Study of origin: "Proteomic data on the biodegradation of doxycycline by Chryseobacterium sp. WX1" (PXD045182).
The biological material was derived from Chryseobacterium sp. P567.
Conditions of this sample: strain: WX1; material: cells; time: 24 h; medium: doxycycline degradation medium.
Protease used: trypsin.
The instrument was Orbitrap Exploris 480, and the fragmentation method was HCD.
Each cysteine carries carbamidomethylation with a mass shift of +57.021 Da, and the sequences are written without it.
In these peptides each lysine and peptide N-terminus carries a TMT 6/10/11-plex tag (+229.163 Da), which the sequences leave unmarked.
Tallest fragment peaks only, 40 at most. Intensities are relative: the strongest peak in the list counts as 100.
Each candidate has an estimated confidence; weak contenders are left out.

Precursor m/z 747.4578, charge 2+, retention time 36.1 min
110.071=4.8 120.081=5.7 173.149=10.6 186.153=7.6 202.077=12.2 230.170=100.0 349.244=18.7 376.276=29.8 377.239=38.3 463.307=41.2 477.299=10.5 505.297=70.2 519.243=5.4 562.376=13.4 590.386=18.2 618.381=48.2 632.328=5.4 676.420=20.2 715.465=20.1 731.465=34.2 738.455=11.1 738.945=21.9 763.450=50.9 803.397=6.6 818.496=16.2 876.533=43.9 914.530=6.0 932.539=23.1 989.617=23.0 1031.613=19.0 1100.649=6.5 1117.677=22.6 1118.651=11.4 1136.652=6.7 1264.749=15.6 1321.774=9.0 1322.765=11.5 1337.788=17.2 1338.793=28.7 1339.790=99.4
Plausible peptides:
#1 FQILSNVSK | 0.99
PTMs: only the fixed ones
Molecular formula: C63[13C]8H118N14[15N]2O18
Calculated mass: 1492.9019 Da
Error: -0.6 ppm
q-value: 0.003
Residues whose order the peaks leave open: none
Labelled peaks: immonium F 120.081, cleaved tag 230.170, a1 349.244, y1 376.276, b1 377.239, y2 463.307, a2 477.299, b2 505.297, y3 562.376, a3 590.386, b3 618.381, y4 676.420, b4 731.465, precursor-H2O²⁺ 738.455, precursor-NH3²⁺ 738.945, y5 763.450, b5 818.496, y6 876.533, b6-H2O 914.530, b6 932.539, y7 989.617, b7 1031.613, y8 1117.677